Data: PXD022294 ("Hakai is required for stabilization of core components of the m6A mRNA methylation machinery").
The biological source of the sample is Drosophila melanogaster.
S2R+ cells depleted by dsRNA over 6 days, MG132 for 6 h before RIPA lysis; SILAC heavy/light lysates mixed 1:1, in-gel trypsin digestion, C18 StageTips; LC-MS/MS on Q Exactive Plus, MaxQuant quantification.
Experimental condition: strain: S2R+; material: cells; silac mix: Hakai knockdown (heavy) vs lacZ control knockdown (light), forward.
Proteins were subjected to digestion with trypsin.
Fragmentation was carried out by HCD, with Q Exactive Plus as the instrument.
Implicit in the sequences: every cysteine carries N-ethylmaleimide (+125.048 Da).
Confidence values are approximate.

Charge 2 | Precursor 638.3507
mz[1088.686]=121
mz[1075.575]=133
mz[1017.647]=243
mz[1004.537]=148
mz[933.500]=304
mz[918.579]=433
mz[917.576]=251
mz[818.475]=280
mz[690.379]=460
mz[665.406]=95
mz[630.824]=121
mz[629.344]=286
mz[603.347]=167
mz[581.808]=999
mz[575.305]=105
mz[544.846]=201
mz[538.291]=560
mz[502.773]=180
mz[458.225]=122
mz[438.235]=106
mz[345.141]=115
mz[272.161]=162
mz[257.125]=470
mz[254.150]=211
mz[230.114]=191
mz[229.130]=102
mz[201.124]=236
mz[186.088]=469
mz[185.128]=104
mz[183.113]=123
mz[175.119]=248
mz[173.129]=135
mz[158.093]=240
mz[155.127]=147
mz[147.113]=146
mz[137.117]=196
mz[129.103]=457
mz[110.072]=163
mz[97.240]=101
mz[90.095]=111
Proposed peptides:
1. ISAADKSSIVER (99%)
Elemental formula: C53H94N16O20 | Monoisotopic mass: 1274.6830 Da | Error: +3.0 ppm | Explained intensity: 56% | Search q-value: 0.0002 | Species: Drosophila melanogaster | Order taken from the database: S8-E11
Peak assignments: y1+ (175.119), y5+ (603.347), y6+ (690.379), y7+ (818.475), y8+ (933.500), y9+ (1004.537), y9++ (502.773), y10+ (1075.575), y10++ (538.291), y11++ (581.808), b2+ (201.124), b3+ (272.161), b5+ (458.225), y1-NH3+ (158.093), b2-H2O+ (183.113), b3-H2O+ (254.150), a2+ (173.129), prec-H2O++ (629.344), internal-SAA (230.114), internal-SAAD (345.141)